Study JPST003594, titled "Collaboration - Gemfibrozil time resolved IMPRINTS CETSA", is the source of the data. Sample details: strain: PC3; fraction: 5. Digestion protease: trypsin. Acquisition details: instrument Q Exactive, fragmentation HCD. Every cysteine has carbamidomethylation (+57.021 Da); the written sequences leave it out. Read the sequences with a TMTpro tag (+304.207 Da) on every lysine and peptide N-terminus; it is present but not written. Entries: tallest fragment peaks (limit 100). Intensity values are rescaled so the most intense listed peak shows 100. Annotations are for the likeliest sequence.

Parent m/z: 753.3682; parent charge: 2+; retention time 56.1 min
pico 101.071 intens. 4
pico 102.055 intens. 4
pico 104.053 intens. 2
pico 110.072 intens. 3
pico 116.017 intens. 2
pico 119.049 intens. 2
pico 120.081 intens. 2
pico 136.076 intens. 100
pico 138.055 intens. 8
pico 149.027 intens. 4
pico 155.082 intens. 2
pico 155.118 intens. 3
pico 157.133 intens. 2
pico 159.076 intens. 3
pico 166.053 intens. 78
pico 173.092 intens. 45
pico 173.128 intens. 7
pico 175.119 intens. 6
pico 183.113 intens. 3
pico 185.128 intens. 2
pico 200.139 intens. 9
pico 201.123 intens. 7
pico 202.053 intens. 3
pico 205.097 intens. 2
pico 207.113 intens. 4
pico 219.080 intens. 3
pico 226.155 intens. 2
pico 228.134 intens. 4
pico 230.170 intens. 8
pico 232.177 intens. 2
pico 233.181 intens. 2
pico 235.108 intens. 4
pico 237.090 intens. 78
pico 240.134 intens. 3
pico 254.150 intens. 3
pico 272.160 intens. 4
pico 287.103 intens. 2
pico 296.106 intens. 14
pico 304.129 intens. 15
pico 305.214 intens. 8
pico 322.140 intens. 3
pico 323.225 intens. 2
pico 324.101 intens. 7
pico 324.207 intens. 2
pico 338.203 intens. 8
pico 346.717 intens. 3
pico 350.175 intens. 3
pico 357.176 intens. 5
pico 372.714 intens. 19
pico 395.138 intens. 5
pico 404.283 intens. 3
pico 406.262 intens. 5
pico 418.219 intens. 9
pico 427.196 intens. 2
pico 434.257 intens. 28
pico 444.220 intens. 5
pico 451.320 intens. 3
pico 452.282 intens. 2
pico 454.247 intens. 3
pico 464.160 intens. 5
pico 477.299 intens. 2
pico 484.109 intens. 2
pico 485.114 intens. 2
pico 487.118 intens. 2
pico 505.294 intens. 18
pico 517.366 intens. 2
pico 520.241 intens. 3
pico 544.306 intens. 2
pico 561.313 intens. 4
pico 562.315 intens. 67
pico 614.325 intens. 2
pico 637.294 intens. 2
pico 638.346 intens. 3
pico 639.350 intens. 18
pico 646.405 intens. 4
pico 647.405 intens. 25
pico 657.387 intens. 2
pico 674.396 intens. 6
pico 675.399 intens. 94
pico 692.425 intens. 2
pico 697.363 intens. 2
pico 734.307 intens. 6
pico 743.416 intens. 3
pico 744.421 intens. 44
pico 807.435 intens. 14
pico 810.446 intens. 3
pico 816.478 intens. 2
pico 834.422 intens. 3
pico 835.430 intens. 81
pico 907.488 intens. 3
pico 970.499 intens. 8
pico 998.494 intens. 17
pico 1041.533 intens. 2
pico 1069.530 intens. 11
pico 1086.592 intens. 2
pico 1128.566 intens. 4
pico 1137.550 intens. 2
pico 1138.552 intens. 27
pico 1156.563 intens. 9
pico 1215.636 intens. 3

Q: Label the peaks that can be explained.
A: y1 +M(+15.99) 166.053, y2 +A 237.090, y3 +I 350.175, b1 +E 434.257, b2 +A 505.294, b3 +G 562.315, b4 +I 675.399, b5 +C 835.430, b6 +Y 998.494, b7 +A 1069.530, b8 +S 1156.563, y2-CH4SO 173.092, y2-H2O 219.080, b3-H2O 544.306, b4-H2O 657.387, b8-H2O 1138.552, a1 406.262, a2 477.299, a4 647.405, a5 807.435, a6 970.499, a7 1041.533, a8 1128.566, int(IA-CO) 157.133, int(AS) 159.076, int(SI-CO) 173.128, int(SI-H2O) 183.113, int(IA) 185.128, int(SI) 201.123, int(YA-CO) 207.113, int(YA) 235.108, int(ASI-H2O) 254.150, int(ASI) 272.160, int(CY-CO) 296.106, int(YAS-H2O) 304.129, int(YAS) 322.140, int(CY) 324.101, int(CYA) 395.138, imm E 102.055, imm M 104.053, imm Y 136.076, cleaved tag 305.214

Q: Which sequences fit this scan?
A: EAGICYASIAM(+15.99) (very high)

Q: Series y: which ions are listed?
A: y1, y2 and y3.